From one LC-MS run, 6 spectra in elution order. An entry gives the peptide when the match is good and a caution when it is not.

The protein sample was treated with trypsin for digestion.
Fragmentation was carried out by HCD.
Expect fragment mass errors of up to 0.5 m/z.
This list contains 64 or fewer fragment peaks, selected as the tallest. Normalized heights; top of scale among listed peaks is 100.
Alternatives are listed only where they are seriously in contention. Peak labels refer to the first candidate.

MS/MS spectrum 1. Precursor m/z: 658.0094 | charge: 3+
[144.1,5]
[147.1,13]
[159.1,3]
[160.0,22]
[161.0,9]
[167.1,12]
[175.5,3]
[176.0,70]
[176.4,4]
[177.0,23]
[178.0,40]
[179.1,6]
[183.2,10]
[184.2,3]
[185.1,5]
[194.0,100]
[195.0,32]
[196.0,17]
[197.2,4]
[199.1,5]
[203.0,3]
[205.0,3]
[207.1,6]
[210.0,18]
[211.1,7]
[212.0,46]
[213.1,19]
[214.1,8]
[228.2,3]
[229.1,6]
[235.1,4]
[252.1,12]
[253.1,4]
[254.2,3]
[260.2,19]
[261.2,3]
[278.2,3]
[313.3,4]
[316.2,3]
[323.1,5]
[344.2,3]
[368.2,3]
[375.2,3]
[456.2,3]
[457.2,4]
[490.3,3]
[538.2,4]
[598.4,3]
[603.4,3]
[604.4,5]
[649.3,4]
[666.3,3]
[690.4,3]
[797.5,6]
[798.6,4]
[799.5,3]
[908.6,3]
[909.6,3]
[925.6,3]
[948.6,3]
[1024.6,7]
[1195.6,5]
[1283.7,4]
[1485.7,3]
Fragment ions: {"y1": 147.1, "b2-H2O": 210.0, "b2": 228.2, "y2": 260.2, "a3": 313.3, "y3": 375.2, "b4": 456.2, "y4": 490.3, "y10²⁺": 598.4, "y5": 603.4, "b6": 690.4, "y6": 797.5, "y6 13C": 798.6, "y7": 925.6, "b9": 948.6, "y8": 1024.6, "y10": 1195.6}
Candidates:
- KVLDSFSNGVQH[Carbamidomethyl]LDDLK, 40%

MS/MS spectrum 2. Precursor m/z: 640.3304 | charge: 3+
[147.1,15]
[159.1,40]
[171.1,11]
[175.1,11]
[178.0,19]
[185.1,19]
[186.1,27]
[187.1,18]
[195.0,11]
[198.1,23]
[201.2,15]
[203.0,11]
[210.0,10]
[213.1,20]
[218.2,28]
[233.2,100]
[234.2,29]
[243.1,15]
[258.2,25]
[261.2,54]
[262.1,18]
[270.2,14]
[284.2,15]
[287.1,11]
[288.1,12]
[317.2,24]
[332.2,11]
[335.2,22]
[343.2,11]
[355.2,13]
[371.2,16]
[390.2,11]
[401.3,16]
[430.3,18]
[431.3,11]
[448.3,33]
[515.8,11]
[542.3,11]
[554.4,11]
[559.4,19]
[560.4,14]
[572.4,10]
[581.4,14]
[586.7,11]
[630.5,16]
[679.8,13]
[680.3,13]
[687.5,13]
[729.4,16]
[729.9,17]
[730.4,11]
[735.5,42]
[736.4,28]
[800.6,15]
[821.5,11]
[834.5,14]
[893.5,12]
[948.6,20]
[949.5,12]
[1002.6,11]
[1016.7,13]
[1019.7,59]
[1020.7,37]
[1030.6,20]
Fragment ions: nothing assigned
Candidates: unassigned

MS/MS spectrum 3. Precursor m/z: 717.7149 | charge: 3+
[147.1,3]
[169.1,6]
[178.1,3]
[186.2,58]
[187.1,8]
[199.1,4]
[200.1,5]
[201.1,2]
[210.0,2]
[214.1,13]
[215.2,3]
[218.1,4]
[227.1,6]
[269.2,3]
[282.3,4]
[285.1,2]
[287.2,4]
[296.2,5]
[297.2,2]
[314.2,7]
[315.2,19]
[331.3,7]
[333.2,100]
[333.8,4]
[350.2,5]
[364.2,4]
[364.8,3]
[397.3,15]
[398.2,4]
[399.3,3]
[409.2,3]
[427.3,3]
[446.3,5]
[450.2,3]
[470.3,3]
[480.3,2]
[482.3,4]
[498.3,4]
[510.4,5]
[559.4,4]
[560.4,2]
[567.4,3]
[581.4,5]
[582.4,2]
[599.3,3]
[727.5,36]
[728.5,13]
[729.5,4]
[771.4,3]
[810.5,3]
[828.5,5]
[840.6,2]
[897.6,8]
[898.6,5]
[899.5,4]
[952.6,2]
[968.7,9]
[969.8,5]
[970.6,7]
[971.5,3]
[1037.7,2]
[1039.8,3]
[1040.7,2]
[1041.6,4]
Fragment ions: {"y1": 147.1, "a2": 186.2, "b2": 214.1, "y2": 218.1, "y3": 331.3, "y4": 446.3, "y5": 559.4, "y7": 727.5, "y7 13C": 728.5, "y8": 840.6, "y9": 897.6, "y9 13C": 898.6, "y10": 968.7, "y11": 1039.8, "y11 13C": 1040.7, "b11": 1041.6}
Candidates:
- [Carbamidomethyl]-GVPESLASGEGAAAGLPALDLAK, 75%

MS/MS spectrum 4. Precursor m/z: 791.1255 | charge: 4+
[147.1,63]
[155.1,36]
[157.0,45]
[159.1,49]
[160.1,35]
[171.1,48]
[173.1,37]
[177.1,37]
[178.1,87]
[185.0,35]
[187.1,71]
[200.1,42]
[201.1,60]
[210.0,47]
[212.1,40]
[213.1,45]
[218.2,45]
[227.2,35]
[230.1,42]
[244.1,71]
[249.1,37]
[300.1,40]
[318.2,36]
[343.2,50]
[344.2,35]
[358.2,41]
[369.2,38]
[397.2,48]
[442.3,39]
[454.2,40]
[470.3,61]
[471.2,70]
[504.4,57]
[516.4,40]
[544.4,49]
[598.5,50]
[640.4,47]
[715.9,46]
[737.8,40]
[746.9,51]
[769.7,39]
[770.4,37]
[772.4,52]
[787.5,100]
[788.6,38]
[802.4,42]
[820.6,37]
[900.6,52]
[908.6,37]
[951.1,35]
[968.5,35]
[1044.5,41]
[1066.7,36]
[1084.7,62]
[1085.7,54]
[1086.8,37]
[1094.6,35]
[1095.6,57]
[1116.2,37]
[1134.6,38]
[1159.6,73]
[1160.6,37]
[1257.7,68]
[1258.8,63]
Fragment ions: {"y1": 147.1, "y2": 218.2, "b4": 470.3, "b6": 640.4, "y14²⁺": 746.9, "b7": 787.5, "b7 13C": 788.6, "b8": 900.6, "y10": 1044.5, "y11": 1159.6, "y11 13C": 1160.6, "b11": 1257.7, "b11 13C": 1258.8}
Candidates:
- KDPEGLFLQDNIVAEFSVDEN[Ammonia-loss]GHM[Oxidation]SATAK, 65%

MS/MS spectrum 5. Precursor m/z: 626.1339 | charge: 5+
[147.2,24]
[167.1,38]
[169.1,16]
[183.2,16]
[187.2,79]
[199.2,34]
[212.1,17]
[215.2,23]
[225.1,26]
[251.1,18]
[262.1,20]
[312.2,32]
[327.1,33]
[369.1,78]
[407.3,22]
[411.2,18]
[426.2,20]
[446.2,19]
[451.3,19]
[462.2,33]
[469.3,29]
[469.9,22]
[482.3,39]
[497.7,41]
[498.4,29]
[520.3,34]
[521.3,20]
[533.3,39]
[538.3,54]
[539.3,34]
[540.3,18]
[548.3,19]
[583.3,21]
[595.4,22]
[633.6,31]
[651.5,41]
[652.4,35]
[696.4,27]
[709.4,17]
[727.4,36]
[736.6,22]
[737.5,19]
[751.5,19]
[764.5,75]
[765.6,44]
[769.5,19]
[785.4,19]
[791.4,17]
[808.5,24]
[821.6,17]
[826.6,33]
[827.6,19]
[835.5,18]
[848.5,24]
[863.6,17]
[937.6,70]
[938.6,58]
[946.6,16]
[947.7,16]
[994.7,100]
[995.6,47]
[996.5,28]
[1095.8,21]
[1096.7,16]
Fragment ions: nothing assigned
Candidates: no peptide assigned

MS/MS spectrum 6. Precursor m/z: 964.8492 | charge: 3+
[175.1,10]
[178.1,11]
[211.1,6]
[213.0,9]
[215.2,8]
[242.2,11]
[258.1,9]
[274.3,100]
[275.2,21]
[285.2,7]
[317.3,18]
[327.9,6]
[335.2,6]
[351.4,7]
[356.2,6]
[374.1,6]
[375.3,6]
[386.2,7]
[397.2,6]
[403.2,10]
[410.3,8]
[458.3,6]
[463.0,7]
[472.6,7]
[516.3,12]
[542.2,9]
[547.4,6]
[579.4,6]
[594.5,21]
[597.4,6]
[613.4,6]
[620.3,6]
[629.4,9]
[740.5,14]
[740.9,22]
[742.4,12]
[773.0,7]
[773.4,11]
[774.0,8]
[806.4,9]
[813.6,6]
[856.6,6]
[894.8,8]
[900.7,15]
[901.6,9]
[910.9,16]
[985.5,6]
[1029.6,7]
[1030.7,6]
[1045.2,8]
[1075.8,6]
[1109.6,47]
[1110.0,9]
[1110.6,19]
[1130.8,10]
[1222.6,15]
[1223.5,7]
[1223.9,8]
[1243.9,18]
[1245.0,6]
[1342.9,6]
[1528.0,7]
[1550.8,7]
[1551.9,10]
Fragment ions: {"y1": 175.1, "y2": 274.3, "y3-NH3": 386.2, "y3": 403.2, "b4": 410.3, "y4": 516.3, "b6": 620.3, "y5": 629.4, "b14²⁺": 740.5, "y6": 742.4, "b8": 806.4, "y7": 813.6, "y8": 900.7, "y8 13C": 901.6, "y9": 1029.6, "b11": 1109.6, "y10": 1130.8, "b12": 1222.6, "b12 13C": 1223.5, "y11": 1243.9, "y11 13C": 1245.0, "y12": 1342.9, "b15": 1550.8}
Candidates:
- VN[Ammonia-loss]GRPLADSSELQEAVLTESALLLEVR, 70%